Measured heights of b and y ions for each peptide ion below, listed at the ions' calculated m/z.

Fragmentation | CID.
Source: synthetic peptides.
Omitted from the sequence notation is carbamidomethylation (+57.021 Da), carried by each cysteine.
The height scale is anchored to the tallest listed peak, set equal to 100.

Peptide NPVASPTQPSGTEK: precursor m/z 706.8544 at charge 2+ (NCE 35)
212.103	3	b(2)
276.155	3	y(2)
311.171	18	b(3)
373.688	1	y(7)++
377.203	1	y(3)
382.208	19	b(4)
424.211	2	y(8)++
434.225	10	y(4)
469.241	25	b(5)
472.738	3	y(9)++
516.254	6	y(10)++
521.257	1	y(5)
551.772	1	y(11)++
566.293	1	b(6)
601.307	8	y(12)++
618.309	45	y(6)
649.833	21	y(13)++
667.341	3	b(7)
746.368	3	y(7)
795.400	17	b(8)
847.416	4	y(8)
892.452	1	b(9)
944.468	100	y(9)
979.484	2	b(10)
1031.500	83	y(10)
1036.506	1	b(11)
1102.537	68	y(11)
1137.553	3	b(12)
1201.606	7	y(12)
1266.596	3	b(13)

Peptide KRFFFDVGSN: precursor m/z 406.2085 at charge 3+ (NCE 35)
133.061	16	y(1)
143.105	1	b(2)++
220.093	3	y(2)
277.114	3	y(3)
285.203	1	b(2)
290.174	1	b(4)++
363.708	3	b(5)++
376.183	1	y(4)
421.221	14	b(6)++
432.272	1	b(3)
470.756	22	b(7)++
491.210	1	y(5)
499.266	34	b(8)++
542.782	100	b(9)++
579.340	1	b(4)
638.278	1	y(6)
726.409	1	b(5)
785.346	1	y(7)
841.436	1	b(6)
940.504	1	b(7)
997.525	1	b(8)

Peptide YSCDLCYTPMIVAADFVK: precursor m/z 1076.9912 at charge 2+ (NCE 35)
393.250	5	y(3)
411.133	2	b(3)
497.276	1	y(9)++
508.277	6	y(4)
526.160	5	b(4)
579.314	6	y(5)
596.326	1	y(11)++
639.244	8	b(5)
650.351	18	y(6)
749.419	22	y(7)
799.275	11	b(6)
814.415	3	y(14)++
862.503	8	y(8)
951.944	8	y(16)++
962.338	18	b(7)
993.544	3	y(9)
995.460	3	y(17)++
1063.386	17	b(8)
1090.597	100	y(10)
1160.439	1	b(9)
1191.644	66	y(11)
1291.479	2	b(10)
1354.708	44	y(12)
1404.563	9	b(11)
1503.632	8	b(12)
1514.738	42	y(13)
1574.669	3	b(13)
1627.822	8	y(14)
1645.706	2	b(14)
1742.849	4	y(15)
1760.733	2	b(15)
1902.880	1	y(16)
1907.801	1	b(16)
1989.912	1	y(17)

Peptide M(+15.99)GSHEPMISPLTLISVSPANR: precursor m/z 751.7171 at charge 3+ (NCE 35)
215.081	1	b(4)++
229.130	1	y(4)++
289.162	1	y(2)
292.096	1	b(3)
322.180	1	y(6)++
328.129	1	b(6)++
360.199	1	y(3)
422.238	1	y(8)++
429.155	1	b(4)
457.252	61	y(4)
478.780	1	y(9)++
493.707	1	b(9)++
529.304	1	y(10)++
542.234	1	b(10)++
544.284	58	y(5)
558.198	1	b(5)
598.776	2	b(11)++
634.372	5	y(12)++
643.352	44	y(6)
649.299	9	b(12)++
655.250	1	b(6)
705.841	25	b(13)++
730.384	40	y(7)
734.430	16	y(14)++
762.383	19	b(14)++
786.291	3	b(7)
799.950	1	y(15)++
805.899	37	b(15)++
843.468	18	y(8)
848.477	1	y(16)++
855.434	22	b(16)++
898.950	100	b(17)++
899.375	100	b(8)
912.998	1	y(17)++
947.476	1	b(18)++
956.552	2	y(9)
981.527	1	y(18)++
982.995	1	b(19)++
986.407	5	b(9)
1025.043	1	y(19)++
1053.554	1	y(20)++
1057.600	1	y(10)
1083.460	1	b(10)
1170.684	1	y(11)
1196.544	1	b(11)
1267.737	1	y(12)
1297.592	1	b(12)
1410.676	1	b(13)
1796.892	1	b(17)

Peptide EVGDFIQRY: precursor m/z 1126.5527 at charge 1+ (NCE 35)
338.182	1	y(2)
401.167	1	b(4)
466.241	1	y(3)
548.235	1	b(5)
579.325	2	y(4)
661.319	1	b(6)
726.393	100	y(5)
789.378	1	b(7)
841.420	2	y(6)
898.442	2	y(7)
945.479	24	b(8)
997.510	26	y(8)

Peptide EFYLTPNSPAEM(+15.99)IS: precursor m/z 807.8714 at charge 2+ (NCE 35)
277.118	7	b(2)
366.169	5	y(3)
440.182	19	b(3)
495.212	2	y(4)
553.266	23	b(4)
566.249	4	y(5)
654.313	50	b(5)
663.302	3	y(6)
750.334	9	y(7)
751.366	8	b(6)
864.377	3	y(8)
865.409	2	b(7)
952.441	2	b(8)
961.430	100	y(9)
1049.494	2	b(9)
1062.477	66	y(10)
1120.531	3	b(10)
1175.561	15	y(11)
1249.573	4	b(11)
1338.625	3	y(12)
1396.609	6	b(12)

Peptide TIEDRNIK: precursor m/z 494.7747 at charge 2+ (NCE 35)
147.113	5	y(1)
215.139	26	b(2)
260.197	3	y(2)
265.674	2	y(4)++
308.158	1	b(5)++
323.188	3	y(5)++
344.182	4	b(3)
365.180	3	b(6)++
374.240	3	y(3)
387.709	28	y(6)++
421.722	2	b(7)++
444.251	7	y(7)++
459.209	20	b(4)
530.341	35	y(4)
615.310	5	b(5)
645.368	21	y(5)
729.353	18	b(6)
774.410	100	y(6)
842.437	56	b(7)
887.495	1	y(7)

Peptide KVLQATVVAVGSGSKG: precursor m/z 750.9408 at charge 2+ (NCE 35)
228.171	2	b(2)
291.166	2	y(3)
341.255	8	b(3)
348.188	5	y(4)
381.211	1	y(9)++
420.271	3	b(8)++
435.220	5	y(5)
455.790	7	b(9)++
469.313	2	b(4)
481.269	2	y(11)++
492.241	14	y(6)
505.324	5	b(10)++
540.350	8	b(5)
577.351	4	b(12)++
591.310	15	y(7)
637.359	5	y(14)++
641.398	10	b(6)
649.377	8	b(14)++
662.347	24	y(8)
686.893	16	y(15)++
713.425	100	b(15)++
740.466	12	b(7)
761.415	12	y(9)
839.535	13	b(8)
860.484	11	y(10)
910.572	10	b(9)
961.531	23	y(11)
1009.640	17	b(10)
1032.568	20	y(12)
1066.662	3	b(11)
1153.694	2	b(12)
1160.627	16	y(13)
1210.715	4	b(13)
1273.711	20	y(14)
1297.747	6	b(14)
1372.779	14	y(15)

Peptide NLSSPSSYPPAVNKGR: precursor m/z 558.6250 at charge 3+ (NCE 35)
175.119	1	y(1)
228.134	9	b(2)
287.177	1	y(5)++
315.166	2	b(3)
371.222	1	y(7)++
402.198	1	b(4)
419.748	2	y(8)++
474.278	1	y(4)
499.251	1	b(5)
501.280	1	y(9)++
544.796	1	y(10)++
573.347	1	y(5)
588.312	1	y(11)++
636.838	24	y(12)++
644.384	1	y(6)
673.315	1	b(7)
680.354	23	y(13)++
721.867	2	b(14)++
723.870	100	y(14)++
741.437	1	y(7)
750.378	1	b(15)++
780.412	1	y(15)++
836.378	1	b(8)
838.489	1	y(8)
933.431	1	b(9)
1101.521	1	b(11)

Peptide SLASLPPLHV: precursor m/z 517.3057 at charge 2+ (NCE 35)
201.123	6	b(2)
255.145	1	y(2)
272.160	4	b(3)
281.671	1	y(5)++
338.213	1	y(6)++
359.193	4	b(4)
368.229	1	y(3)
417.248	3	y(8)++
458.766	2	b(9)++
465.282	2	y(4)
472.277	36	b(5)
562.335	100	y(5)
569.329	1	b(6)
666.382	1	b(7)
675.419	6	y(6)
762.451	9	y(7)
779.466	1	b(8)
833.488	12	y(8)
916.525	1	b(9)
946.572	1	y(9)

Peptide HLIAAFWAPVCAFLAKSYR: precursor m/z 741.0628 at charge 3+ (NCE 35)
218.139	1	b(4)++
251.150	9	b(2)
277.158	1	y(4)++
327.192	1	b(6)++
338.182	1	y(2)
364.234	4	b(3)
369.219	1	y(6)++
420.232	1	b(7)++
425.214	6	y(3)
435.271	5	b(4)
455.750	3	b(8)++
478.272	5	y(8)++
504.277	1	b(9)++
506.309	4	b(5)
553.309	8	y(4)
558.287	4	y(9)++
624.346	10	y(5)
633.826	5	b(11)++
653.377	10	b(6)
656.348	27	y(11)++
669.345	5	b(12)++
691.866	13	y(12)++
737.430	1	y(6)
784.906	17	y(13)++
799.421	4	b(14)++
834.940	5	b(15)++
839.456	12	b(7)
858.440	24	y(14)++
884.499	14	y(7)
893.958	13	y(15)++
898.987	2	b(16)++
910.493	11	b(8)
929.477	38	y(16)++
942.503	5	b(17)++
955.536	8	y(8)
986.019	100	y(17)++
1007.546	3	b(9)
1024.035	7	b(18)++
1106.615	3	b(10)
1115.567	5	y(9)
1214.635	1	y(10)
1266.645	1	b(11)
1311.688	9	y(11)
1337.682	1	b(12)
1382.725	3	y(12)
1484.751	1	b(13)
1796.967	1	b(16)

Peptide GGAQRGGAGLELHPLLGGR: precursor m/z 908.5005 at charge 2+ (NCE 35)
289.162	6	y(3)
314.146	3	b(4)
402.246	9	y(4)
413.220	1	b(10)++
470.247	19	b(5)
477.741	2	b(11)++
496.288	1	y(9)++
515.330	5	y(5)
527.268	5	b(6)
534.283	3	b(12)++
581.341	3	y(11)++
584.290	4	b(7)
602.813	29	b(13)++
612.383	86	y(6)
616.859	2	y(12)++
645.370	2	y(13)++
651.339	14	b(14)++
655.327	7	b(8)
707.881	19	b(15)++
712.349	8	b(9)
749.442	39	y(7)
751.931	12	y(15)++
764.423	21	b(16)++
792.934	7	b(17)++
821.445	13	b(18)++
825.433	12	b(10)
851.479	8	y(17)++
862.526	82	y(8)
879.990	12	y(18)++
954.475	83	b(11)
991.568	15	y(9)
1067.559	33	b(12)
1104.652	6	y(10)
1161.674	28	y(11)
1204.618	100	b(13)
1232.711	9	y(12)
1289.732	15	y(13)
1301.671	3	b(14)
1346.754	57	y(14)
1414.755	6	b(15)
1527.839	5	b(16)
1584.860	3	b(17)
1641.882	13	b(18)